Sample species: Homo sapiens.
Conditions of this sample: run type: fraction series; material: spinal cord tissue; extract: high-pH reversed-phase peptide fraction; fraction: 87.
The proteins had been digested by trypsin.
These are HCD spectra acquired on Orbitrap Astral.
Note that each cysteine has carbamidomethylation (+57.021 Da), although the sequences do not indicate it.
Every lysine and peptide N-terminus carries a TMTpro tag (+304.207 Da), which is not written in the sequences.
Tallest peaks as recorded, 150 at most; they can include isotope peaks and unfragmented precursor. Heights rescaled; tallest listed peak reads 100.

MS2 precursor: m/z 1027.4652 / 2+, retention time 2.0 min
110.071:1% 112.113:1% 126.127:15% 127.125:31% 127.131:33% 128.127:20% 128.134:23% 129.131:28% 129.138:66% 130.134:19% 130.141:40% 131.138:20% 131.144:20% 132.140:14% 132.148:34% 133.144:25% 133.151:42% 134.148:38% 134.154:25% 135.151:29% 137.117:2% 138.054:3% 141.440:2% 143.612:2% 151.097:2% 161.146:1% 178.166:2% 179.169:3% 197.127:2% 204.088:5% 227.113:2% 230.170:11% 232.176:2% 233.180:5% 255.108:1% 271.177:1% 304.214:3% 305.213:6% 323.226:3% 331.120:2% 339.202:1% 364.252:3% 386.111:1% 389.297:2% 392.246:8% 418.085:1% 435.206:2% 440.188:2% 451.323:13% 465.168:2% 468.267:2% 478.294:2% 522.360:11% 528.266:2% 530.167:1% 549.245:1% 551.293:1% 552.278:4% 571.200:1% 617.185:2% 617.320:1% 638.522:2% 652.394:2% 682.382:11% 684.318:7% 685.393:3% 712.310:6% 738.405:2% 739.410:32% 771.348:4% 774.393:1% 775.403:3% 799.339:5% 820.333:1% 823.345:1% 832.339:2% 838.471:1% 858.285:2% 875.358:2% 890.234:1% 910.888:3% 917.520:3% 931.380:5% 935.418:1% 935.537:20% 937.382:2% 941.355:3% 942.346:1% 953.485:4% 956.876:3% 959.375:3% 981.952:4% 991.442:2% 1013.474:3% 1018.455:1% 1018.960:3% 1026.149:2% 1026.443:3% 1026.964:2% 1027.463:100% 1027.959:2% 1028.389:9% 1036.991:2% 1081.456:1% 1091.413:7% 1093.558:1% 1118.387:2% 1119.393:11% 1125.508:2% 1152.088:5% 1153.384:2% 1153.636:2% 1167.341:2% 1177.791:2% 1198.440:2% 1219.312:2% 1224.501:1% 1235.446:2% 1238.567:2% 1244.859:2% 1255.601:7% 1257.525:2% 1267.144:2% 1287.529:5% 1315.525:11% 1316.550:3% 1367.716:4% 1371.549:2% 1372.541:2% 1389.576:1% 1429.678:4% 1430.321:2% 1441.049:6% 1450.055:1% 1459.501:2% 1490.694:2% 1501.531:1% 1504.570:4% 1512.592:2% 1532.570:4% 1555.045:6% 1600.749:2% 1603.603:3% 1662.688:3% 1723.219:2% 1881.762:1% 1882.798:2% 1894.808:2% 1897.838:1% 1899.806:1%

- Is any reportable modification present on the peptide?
  Modifications to report: none.

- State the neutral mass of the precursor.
  2052.916 Da, the result of (m/z minus 1.00728) times 2.

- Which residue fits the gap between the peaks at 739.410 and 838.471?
  The interval measures 99.061 and matches valine (V), residue mass 99.068.

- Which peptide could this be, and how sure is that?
  SCCSCCPVGCAK
Confidence in the match: 99%

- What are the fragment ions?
  126.127 (reporter ion), 127.125 (reporter ion), 127.131 (reporter ion), 128.127 (reporter ion), 128.134 (reporter ion), 129.131 (reporter ion), 129.138 (reporter ion), 130.134 (reporter ion), 130.141 (reporter ion), 131.138 (reporter ion), 131.144 (reporter ion), 132.140 (reporter ion), 132.148 (reporter ion), 133.144 (reporter ion), 133.151 (reporter ion), 134.148 (reporter ion), 134.154 (reporter ion), 135.151 (reporter ion), 197.127 (internal-PV), 305.213 (whole tag), 364.252 (a1), 392.246 (b1), 451.323 (y1), 468.267 (y6 2+), 522.360 (y2), 552.278 (b2), 682.382 (y3), 684.318 (a3), 712.310 (b3), 739.410 (y4), 771.348 (a4), 799.339 (b4), 823.345 (y11-NH3 2+), 838.471 (y5), 931.380 (a5), 935.537 (y6), 941.355 (b5-H2O), 959.375 (b5), 1018.455 (prec-H2O 2+), 1018.960 (prec-NH3 2+), 1027.463 (prec 2+), 1027.959 (prec 2+ iso1), 1091.413 (a6), 1119.393 (b6), 1198.440 (b7-H2O), 1238.567 (y8-NH3), 1255.601 (y8), 1287.529 (a8), 1315.525 (b8), 1532.570 (b10), 1603.603 (b11), 1662.688 (y11)

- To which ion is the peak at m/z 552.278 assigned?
  Peak at m/z 552.278, assigned b2: the first 2 residues (SC), charge 1+.

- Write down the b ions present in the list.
  b1, b2, b3, b4, b5, b6, b8, b10 and b11.

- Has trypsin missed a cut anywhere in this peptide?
  Count: 0.

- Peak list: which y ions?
  y1, y2, y3, y4, y5, y6, y8 and y11.